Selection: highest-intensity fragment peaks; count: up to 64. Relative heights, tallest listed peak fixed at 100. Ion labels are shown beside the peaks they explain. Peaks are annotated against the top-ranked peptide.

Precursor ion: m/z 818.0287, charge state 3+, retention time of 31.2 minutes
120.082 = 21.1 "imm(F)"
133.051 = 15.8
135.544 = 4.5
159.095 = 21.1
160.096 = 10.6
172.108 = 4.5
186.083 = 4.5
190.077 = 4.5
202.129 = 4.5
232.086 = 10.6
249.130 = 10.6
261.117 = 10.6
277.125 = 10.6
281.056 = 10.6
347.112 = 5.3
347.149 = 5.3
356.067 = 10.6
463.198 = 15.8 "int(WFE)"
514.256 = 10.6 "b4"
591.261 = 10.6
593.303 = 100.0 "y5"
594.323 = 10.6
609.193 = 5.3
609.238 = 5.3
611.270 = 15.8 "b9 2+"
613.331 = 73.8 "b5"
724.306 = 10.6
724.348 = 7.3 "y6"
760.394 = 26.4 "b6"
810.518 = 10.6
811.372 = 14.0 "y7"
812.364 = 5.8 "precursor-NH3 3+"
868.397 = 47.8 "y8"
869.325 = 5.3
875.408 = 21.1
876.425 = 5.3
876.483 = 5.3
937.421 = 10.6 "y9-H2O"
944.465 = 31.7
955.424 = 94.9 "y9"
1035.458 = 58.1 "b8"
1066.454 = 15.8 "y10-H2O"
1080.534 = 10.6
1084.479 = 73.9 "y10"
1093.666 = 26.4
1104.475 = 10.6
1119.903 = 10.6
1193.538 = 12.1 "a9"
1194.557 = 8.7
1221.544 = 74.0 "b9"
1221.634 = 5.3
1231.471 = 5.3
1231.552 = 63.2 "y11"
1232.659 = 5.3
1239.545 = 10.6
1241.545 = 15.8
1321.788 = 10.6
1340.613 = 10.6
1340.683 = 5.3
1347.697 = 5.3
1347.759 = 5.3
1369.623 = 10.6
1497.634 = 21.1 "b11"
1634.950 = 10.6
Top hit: RVEEVFDC(+57.02)WFESGSMPYASR
Confidence: confident, 99%
PTMs: carbamidomethylation on C8
Formula: C108H154N28O34S2
Calculated monoisotopic mass: 2451.0624 Da
Share of listed intensity explained: 64%
Cleavages seen: 11 of 19
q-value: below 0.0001
Observed mass: 2451.064 Da
Order not shown by the fragments: R1-E4, D7-C8, P16-R20

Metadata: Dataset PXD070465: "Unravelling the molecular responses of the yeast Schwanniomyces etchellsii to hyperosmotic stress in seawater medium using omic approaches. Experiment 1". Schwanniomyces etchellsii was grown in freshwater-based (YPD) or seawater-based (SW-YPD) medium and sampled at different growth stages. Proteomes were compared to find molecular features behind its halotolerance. Experimental condition: organism: Schwanniomyces etchellsii; strain: CECT 11406; material: yeast cells. The digesting enzyme was trypsin. The instrument in this experiment was TripleTOF 6600+.